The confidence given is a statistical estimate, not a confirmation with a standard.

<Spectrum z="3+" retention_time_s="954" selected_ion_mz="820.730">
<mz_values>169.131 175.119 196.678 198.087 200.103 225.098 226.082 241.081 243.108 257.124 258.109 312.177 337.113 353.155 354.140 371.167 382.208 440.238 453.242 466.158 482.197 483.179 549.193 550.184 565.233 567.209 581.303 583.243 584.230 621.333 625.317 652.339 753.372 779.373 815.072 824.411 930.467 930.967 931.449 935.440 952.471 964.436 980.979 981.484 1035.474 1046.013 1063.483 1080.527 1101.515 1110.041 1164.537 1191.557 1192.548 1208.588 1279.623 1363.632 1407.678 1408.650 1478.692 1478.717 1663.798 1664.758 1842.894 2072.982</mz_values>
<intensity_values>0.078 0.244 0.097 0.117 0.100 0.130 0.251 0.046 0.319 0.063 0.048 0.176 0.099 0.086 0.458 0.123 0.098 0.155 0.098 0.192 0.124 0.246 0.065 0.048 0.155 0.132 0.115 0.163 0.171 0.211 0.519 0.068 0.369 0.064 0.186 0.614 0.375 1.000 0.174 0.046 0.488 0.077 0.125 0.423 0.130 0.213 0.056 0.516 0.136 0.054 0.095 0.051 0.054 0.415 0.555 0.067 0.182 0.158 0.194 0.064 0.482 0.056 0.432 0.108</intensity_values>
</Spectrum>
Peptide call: QNQETPVNAAQAQQQAQGQQHR (prob. 0.99)
Mods: none
Calculated mass: 2459.1650 Da
Explained intensity: 69%
Backbone bonds with an ion: 17 of 21
Organism: Sordaria macrospora
Neutral mass: 2459.168 Da
Cleavage: one end was not made by the enzyme
Ion assignments: 175.119 [y1], 312.177 [y2], 440.238 [y3], 625.317 [y5], 753.372 [y6], 824.411 [y7], 952.471 [y8], 1080.527 [y9], 1208.588 [y10], 1279.623 [y11], 1407.678 [y12], 1478.717 [y13], 1663.798 [y15], 930.467 [y17^2], 980.979 [y18^2], 243.108 [b2], 371.167 [b3], 935.440 [y8-NH3], 1191.557 [y10-NH3], 1842.894 [y17-NH3], 2072.982 [y19-NH3], 225.098 [b2-H2O], 226.082 [b2-NH3], 353.155 [b3-H2O], 354.140 [b3-NH3], 482.197 [b4-H2O], 483.179 [b4-NH3], 583.243 [b5-H2O], 584.230 [b5-NH3], 779.373 [b7-H2O], 964.436 [b9-H2O], 1035.474 [b10-H2O], 1164.537 [b11-NH3], 1363.632 [b13-NH3], 200.103 [int(AQ)], 257.124 [int(QQ)], 258.109 [int(QE)], 382.208 [int(PVNA)], 453.242 [int(PVNAA)], 581.303 [int(PVNAAQ)]

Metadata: The material is from Sordaria macrospora. The peptides come from proteins digested with trypsin.